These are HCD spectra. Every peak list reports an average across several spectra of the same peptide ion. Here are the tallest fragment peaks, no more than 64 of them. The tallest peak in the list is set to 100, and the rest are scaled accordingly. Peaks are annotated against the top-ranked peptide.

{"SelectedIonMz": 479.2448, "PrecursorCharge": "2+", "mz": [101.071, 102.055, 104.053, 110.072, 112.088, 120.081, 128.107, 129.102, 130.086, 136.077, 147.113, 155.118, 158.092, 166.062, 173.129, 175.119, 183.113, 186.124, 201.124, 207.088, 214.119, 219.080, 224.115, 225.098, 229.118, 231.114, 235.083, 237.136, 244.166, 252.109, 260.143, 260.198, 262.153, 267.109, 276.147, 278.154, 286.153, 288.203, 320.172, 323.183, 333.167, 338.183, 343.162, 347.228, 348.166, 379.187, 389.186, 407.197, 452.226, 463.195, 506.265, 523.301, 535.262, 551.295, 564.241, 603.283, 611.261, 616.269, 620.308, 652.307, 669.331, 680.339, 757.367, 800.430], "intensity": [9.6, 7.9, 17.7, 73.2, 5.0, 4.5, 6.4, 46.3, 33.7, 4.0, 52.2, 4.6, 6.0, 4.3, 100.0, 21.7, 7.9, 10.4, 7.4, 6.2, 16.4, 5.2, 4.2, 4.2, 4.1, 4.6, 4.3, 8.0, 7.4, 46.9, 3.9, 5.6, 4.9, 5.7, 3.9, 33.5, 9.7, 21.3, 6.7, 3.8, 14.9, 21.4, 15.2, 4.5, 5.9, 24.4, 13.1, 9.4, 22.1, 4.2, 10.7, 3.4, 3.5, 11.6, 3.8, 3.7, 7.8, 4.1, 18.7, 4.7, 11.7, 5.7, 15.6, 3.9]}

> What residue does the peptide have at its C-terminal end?
Lysine, written K.

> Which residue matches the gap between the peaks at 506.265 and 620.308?
Gap: 114.043 | Match: asparagine (N) | Residue mass: 114.043

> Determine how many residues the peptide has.
It has 8 residues.

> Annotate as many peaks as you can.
{"102.055": "immonium E", "104.053": "immonium M", "110.072": "immonium H", "129.102": "y1-H2O", "130.086": "y1-NH3", "147.113": "y1", "173.129": "a2", "183.113": "b2-H2O", "186.124": "internal NV-CO", "201.124": "b2", "214.119": "internal NV", "224.115": "internal HN-CO", "229.118": "internal VE", "237.136": "internal VH", "252.109": "internal HN", "260.143": "y2-H2O", "278.154": "y2", "320.172": "b3-H2O", "338.183": "b3", "343.162": "internal NVE", "379.187": "y6(2+)", "389.186": "y3-H2O", "407.197": "y3", "452.226": "b4", "506.265": "y4", "523.301": "a5", "551.295": "b5", "603.283": "y5-NH3", "620.308": "y5", "680.339": "b6", "757.367": "y6"}

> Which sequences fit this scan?
TVHNVEMK, very strong

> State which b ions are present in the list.
b2, b3, b4, b5 and b6.

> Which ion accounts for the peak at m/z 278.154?
m/z 278.154 is identified as y2, representing the last 2 residues (MK), charge 1+.

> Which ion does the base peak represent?
At m/z 173.129 the ion is a2, which denotes the first 2 residues (TV), charge 1+, minus CO.

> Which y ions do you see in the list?
y1, y2, y3, y4, y5 and y6.